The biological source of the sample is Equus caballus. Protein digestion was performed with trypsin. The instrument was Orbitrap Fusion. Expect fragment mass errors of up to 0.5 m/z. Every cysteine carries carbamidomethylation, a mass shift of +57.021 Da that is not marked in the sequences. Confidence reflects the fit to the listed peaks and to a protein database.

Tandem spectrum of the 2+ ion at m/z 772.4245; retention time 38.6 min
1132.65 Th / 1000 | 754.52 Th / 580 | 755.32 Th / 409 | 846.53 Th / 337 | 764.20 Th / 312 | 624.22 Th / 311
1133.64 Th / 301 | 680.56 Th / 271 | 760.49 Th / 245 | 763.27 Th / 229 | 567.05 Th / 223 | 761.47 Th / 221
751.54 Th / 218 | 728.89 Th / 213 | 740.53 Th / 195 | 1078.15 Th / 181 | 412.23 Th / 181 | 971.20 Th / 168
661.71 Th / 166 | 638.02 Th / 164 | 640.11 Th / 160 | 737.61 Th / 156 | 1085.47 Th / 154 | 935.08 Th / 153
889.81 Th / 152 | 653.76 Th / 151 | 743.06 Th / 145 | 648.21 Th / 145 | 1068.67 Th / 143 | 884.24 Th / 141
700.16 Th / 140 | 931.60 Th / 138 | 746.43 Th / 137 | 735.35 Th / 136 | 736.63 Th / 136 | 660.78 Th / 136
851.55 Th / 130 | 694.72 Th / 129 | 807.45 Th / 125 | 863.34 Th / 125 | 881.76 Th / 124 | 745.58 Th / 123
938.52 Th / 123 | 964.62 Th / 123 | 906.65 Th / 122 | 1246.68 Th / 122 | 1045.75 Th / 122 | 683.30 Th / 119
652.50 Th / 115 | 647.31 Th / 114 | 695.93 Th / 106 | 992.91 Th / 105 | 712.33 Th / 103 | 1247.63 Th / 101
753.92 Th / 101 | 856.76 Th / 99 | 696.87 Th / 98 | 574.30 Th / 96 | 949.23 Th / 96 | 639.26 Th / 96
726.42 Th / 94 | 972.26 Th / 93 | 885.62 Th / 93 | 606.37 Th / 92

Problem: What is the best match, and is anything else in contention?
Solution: {"LALNPEVM[Oxidation]ALESIK": "very strong"}

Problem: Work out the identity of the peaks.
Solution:
y7: 807.45
y8: 906.65
y10: 1132.65
y10++: 567.05
y11: 1246.68
y11++: 624.22
y12++: 680.56
b4: 412.23
b7: 737.61
b10: 1068.67
b9-NH3: 938.52
y10 isotope: 1133.64
y11 isotope: 1247.63

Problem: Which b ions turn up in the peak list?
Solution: b4, b7 and b10.

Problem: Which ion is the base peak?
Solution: m/z 1132.65 is labelled y10, which refers to the last 10 residues (PEVMALESIK), charge 1+.

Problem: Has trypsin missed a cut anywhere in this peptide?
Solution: No.

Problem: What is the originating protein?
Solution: Cholesterol side-chain cleavage enzyme, mitochondrial (CYP11A1, O46515), residues 152 to 165.